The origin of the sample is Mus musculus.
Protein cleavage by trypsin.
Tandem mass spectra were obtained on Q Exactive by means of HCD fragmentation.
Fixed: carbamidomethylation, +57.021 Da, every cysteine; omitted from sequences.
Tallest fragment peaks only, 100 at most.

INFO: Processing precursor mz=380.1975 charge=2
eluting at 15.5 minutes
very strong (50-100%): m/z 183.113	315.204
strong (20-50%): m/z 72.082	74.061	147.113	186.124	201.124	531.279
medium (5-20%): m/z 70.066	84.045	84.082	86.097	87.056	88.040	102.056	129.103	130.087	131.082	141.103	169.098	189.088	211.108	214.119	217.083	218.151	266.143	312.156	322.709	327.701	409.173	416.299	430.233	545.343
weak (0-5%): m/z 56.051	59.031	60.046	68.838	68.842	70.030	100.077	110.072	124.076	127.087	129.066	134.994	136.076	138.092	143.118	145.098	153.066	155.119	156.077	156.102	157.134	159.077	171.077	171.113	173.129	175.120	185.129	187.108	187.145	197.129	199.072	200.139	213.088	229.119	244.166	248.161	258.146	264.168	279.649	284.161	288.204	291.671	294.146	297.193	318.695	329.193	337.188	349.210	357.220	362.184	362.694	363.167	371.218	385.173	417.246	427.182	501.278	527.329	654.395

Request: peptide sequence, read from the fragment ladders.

For precursor m/z 380.1975 and charge 2+: neutral mass 758.380 Da.

Stepping through the y ions from the C-terminus, beginning from water plus a proton (19.018):
y1 147.113: +128.095 = K
y2 218.151: +71.038 = A
y3 315.204: +97.053 = P
y4 430.233: +115.029 = D
y5 531.279: +101.046 = T
From the last y ion up to MH+: 228.11 = maybe D + L/I, or E + V, or M + P; order not shown

The steps fix [gap 228.11]TDPAK, where a mass stands for residues that they leave open.

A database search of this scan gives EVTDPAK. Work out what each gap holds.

EV accounts for the 228.11 gap (calc. 228.111).
Total: 758.381 Da calculated, 758.380 Da from the precursor.

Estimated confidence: 0.98
Labelled peaks:
ion	m/z
y(3)	315.204
imm V	72.082
a(2)	201.124
y(1)	147.113
imm T	74.061
y(5)	531.279
int. TD	217.083
b(2)-H2O	211.108
y(1)-H2O	129.103
y(4)	430.233
imm D	88.040
imm K-NH3	84.082
y(5)(2+)	266.143
imm E-H2O	84.045
b(3)-H2O	312.156
y(2)	218.151
int. PA	169.098
a(1)	102.056
y(1)-NH3	130.087
imm P	70.066
int. PA-CO	141.103
int. TD-CO	189.088
int. TD-H2O	199.072
b(2)	229.119
y(3)-H2O	297.193
b(4)-H2O	427.182
int. TDPA	385.173
y(2)-H2O	200.139
int. DP	213.088